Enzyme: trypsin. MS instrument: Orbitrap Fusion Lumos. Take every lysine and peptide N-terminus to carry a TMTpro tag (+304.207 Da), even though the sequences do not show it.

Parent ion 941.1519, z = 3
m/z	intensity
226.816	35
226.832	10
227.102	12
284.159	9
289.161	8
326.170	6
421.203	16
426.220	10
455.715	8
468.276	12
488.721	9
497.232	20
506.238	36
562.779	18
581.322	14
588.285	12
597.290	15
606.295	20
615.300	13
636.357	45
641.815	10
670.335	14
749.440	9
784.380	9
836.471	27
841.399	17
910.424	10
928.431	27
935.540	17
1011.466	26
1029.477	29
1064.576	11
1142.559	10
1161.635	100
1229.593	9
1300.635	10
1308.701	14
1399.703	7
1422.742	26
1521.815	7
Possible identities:
  YSDNGSTLSAVNFPEVSLPLHGGR: 99%
Modified residues: only the fixed ones; Formula: C118[13C]7H194N32[15N]2O40; Cleavages seen: 19 of 23; Observed mass: 2820.434 Da; Order not shown by the fragments: S2-D3, P19-L20, G22-R24
Matched peaks: int. PE (227.10); y3 (289.16); int. PEV (326.17); y4 (426.22); b1 (468.28); y11(2+) (581.32); y6 (636.36); b3 (670.34); y7 (749.44); b4 (784.38); y8 (836.47); b5 (841.40); b6-H2O (910.42); b6 (928.43); y9 (935.54); b7-H2O (1011.47); b7 (1029.48); y10 (1064.58); b8 (1142.56); y11 (1161.64); b9 (1229.59); b10 (1300.64); y12 (1308.70); b11 (1399.70); y13 (1422.74); y14 (1521.82)